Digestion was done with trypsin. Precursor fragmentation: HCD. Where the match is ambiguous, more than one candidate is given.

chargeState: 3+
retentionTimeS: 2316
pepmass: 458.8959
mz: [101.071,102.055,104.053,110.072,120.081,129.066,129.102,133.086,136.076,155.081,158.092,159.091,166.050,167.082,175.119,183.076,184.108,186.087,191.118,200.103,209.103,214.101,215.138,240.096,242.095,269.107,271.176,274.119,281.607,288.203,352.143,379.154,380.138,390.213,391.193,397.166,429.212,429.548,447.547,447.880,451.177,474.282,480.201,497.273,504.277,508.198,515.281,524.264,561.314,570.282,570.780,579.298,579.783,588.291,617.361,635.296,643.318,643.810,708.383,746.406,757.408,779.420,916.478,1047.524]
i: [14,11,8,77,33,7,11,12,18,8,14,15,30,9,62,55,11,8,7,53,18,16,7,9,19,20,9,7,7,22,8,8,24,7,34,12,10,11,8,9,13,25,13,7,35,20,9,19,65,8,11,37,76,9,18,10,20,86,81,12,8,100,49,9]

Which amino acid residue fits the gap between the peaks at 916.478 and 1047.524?
The spacing of 131.046 matches methionine (M), whose residue mass is 131.040.

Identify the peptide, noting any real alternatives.
AQQMHAFSWIR (secure, 99%)

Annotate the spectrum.
101.07  imm(Q)
104.05  imm(M)
110.07  imm(H)
120.08  imm(F)
158.09  y1-NH3
159.09  imm(W)
175.12  y1
183.08  b2-NH3
200.10  b2
209.10  internal HA
269.11  internal MH
271.18  y2-NH3
274.12  internal SW
288.20  y2
390.21  y6++
397.17  internal QMH
474.28  y3
524.26  y8++
561.31  y4
579.78  y9-NH3++
588.29  y9++
643.32  y10-H2O++
643.81  y10-NH3++
708.38  y5
779.42  y6
916.48  y7
1047.52  y8

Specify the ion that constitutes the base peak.
The ion y6 accounts for m/z 779.420: the last 6 residues (AFSWIR), charge 1+.